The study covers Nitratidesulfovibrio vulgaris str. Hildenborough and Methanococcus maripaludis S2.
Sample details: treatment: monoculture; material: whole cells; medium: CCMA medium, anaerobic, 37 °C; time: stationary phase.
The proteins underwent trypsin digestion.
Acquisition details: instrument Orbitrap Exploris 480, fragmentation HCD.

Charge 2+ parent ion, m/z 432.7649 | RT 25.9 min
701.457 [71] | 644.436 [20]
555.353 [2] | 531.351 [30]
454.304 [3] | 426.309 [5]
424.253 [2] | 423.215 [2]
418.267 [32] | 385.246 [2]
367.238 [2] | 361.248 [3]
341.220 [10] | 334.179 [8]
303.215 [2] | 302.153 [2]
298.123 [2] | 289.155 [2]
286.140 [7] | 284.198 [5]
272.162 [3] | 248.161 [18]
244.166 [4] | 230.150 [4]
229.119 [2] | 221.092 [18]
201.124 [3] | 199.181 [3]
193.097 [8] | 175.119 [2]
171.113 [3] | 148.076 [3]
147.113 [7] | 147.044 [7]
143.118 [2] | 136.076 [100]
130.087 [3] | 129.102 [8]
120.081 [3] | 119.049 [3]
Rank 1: YGLIGITK
Confidence: likely
Also possible: YGLLGITK - long shot
I/L variants: identical fragment masses.
Peak identities (top candidate): 147.11 = y1+ +K; 248.16 = y2+ +T; 361.25 = y3+ +I; 418.27 = y4+ +G; 531.35 = y5+ +I; 644.44 = y6+ +L; 701.46 = y7+ +G; 221.09 = b2+ +YG; 334.18 = b3+ +L; 129.10 = y1-H2O+; 130.09 = y1-NH3+; 230.15 = y2-H2O+; 201.12 = y4-NH3++; 193.10 = a2+; 424.25 = parent-NH3++; 143.12 = GL-CO internal; 171.11 = GL internal; 272.16 = GIT internal; 284.20 = GLI internal; 341.22 = GLIG internal; 385.25 = IGIT internal; 136.08 = imm. Y